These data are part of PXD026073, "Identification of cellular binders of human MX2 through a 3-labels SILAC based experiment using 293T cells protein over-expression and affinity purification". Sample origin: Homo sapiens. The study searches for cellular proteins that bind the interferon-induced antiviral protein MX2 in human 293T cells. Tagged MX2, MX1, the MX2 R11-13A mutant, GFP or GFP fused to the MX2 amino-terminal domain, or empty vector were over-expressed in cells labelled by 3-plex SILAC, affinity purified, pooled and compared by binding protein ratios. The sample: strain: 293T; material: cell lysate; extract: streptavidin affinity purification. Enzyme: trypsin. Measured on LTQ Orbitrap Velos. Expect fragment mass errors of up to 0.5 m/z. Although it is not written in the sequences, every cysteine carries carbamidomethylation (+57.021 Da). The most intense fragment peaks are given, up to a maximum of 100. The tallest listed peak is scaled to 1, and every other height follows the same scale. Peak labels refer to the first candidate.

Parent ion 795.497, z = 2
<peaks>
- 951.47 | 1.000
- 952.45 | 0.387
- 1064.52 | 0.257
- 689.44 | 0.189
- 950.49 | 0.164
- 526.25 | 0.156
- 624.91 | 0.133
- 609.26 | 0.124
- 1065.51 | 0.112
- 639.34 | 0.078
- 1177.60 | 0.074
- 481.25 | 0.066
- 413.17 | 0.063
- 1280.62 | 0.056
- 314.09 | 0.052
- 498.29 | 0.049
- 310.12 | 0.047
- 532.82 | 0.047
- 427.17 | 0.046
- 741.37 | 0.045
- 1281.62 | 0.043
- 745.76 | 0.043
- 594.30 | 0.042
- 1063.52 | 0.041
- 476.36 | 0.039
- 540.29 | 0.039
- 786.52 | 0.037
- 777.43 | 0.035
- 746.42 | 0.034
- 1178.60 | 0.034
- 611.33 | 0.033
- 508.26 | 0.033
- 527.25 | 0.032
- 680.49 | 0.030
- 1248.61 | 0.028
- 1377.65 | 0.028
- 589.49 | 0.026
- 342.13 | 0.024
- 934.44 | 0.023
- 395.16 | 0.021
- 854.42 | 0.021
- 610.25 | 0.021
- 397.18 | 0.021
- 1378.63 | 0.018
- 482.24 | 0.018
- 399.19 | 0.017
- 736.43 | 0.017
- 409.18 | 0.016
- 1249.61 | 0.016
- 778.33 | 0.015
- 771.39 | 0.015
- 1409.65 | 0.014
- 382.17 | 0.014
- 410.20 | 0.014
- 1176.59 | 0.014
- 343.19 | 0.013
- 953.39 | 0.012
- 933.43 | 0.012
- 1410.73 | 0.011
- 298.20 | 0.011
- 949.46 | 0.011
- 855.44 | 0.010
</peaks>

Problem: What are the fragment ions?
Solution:
* 310.12 = y2
* 314.09 = a3
* 342.13 = b3
* 395.16 = b4-H2O
* 413.17 = b4
* 476.36 = y8 2+
* 498.29 = a5
* 508.26 = b5-H2O
* 526.25 = b5
* 527.25 = b5 13C
* 532.82 = y9 2+
* 589.49 = y10 2+
* 609.26 = y5
* 610.25 = y5 13C
* 611.33 = a6
* 624.91 = y11 2+
* 639.34 = b6
* 689.44 = y12 2+
* 736.43 = b7
* 741.37 = y6
* 786.52 = precursor-H2O 2+
* 854.42 = y7
* 855.44 = y7 13C
* 934.44 = y8-NH3
* 951.47 = y8
* 952.45 = y8 13C
* 1064.52 = y9
* 1065.51 = y9 13C
* 1177.60 = y10
* 1178.60 = y10 13C
* 1248.61 = y11
* 1249.61 = y11 13C
* 1280.62 = b12
* 1281.62 = b12 13C
* 1377.65 = y12
* 1378.63 = y12 13C

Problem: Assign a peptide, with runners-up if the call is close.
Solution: VLEALLPLK(+4.03)GLEER(+6.02) - almost certain, 99%